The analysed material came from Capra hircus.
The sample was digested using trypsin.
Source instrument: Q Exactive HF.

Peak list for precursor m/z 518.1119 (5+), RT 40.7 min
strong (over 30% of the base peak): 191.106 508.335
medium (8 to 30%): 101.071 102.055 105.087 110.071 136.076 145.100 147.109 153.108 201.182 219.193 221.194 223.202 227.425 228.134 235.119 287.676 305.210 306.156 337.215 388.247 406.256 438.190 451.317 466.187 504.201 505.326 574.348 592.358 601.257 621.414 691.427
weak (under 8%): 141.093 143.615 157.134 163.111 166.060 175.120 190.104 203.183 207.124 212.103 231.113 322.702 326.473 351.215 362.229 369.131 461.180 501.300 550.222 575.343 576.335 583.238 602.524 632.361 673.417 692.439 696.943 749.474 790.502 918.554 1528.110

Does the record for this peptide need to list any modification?
Yes. Mods: an iTRAQ 8-plex tag on the N-terminus, an iTRAQ 8-plex tag on K11 and an iTRAQ 8-plex tag on K16.

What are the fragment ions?
451.317 y1, 508.335 y2, 621.414 y3, 749.474 y5, 696.943 y8^2, 406.256 b1, 505.326 b2, 592.358 b3, 691.427 b4, 790.502 b5, 918.554 b6, 574.348 b3-H2O, 673.417 b4-H2O, 101.071 imm. Q, 102.055 imm. E, 305.210 tag ion

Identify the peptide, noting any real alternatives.
[+304.2054]-TVSVVQFEPNK[+304.2054]GAIGK[+304.2054]
Match probability: 0.99